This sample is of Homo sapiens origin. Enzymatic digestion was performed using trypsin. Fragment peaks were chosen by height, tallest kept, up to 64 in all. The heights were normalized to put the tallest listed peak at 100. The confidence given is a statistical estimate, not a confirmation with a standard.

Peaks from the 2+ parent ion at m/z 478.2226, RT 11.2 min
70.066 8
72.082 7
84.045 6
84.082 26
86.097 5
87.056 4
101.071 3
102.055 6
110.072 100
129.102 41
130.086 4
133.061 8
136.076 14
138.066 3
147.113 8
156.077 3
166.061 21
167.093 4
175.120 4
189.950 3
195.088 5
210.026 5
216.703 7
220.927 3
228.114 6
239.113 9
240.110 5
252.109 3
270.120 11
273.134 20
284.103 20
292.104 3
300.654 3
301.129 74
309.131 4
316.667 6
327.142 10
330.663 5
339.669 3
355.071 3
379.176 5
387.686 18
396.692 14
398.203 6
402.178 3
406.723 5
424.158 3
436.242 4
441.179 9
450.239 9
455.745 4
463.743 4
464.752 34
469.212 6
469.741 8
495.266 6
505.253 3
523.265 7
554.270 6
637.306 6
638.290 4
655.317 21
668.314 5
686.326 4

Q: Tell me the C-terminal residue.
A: Asparagine, i.e. N.

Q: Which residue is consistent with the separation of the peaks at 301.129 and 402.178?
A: The observed gap, 101.049, agrees with the residue mass of threonine (T), 101.048.

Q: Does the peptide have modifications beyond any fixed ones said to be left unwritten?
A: No, nothing to report.

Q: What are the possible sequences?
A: YHTINGHN - 0.99

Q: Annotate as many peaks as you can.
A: {"86.097": "L/I immonium", "87.056": "N immonium", "110.072": "H immonium", "133.061": "y1", "136.076": "Y immonium", "167.093": "internal GH-CO", "195.088": "internal GH", "239.113": "internal HT", "252.109": "y2-H2O", "270.120": "y2", "273.134": "a2", "301.129": "b2", "309.131": "y3-H2O", "327.142": "y3", "387.686": "y7-H2O++", "396.692": "y7++", "402.178": "b3", "424.158": "y4-NH3", "554.270": "y5", "637.306": "y6-H2O", "638.290": "y6-NH3", "655.317": "y6", "668.314": "b6-H2O", "686.326": "b6"}

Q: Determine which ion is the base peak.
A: The peak at m/z 110.072 is assigned to H immonium, which represents the immonium ion of histidine.

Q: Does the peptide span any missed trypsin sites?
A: Zero missed sites.

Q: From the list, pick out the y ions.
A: y1, y2, y3, y5, y6 and y7.

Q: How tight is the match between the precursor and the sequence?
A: The calculated m/z comes out at 478.2227, for an error of -0.1 ppm.